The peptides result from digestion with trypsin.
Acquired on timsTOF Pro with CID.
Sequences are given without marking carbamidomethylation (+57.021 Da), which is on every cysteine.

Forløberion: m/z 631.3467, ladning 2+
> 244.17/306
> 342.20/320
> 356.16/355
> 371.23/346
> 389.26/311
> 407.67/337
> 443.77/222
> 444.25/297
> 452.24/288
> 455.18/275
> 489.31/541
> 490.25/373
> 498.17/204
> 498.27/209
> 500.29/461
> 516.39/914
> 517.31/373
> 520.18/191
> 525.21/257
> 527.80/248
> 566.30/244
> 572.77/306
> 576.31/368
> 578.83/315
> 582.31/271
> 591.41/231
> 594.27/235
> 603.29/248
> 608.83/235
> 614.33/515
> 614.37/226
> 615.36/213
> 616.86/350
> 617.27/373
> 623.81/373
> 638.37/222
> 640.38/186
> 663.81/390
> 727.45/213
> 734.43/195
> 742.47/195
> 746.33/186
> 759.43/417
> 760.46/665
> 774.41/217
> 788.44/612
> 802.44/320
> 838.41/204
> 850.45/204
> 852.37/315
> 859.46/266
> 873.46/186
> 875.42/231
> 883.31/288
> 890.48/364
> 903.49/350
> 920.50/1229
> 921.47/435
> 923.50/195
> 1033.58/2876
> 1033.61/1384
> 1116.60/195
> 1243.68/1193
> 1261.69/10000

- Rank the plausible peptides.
  DILCDEKLKK (very strong)

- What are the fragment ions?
  prec = 1261.69 | y8 = 1033.58 | y7 = 920.50 | y4 = 516.39 | y6 = 760.46 | b5 = 617.27 | y7-NH3++ = 452.24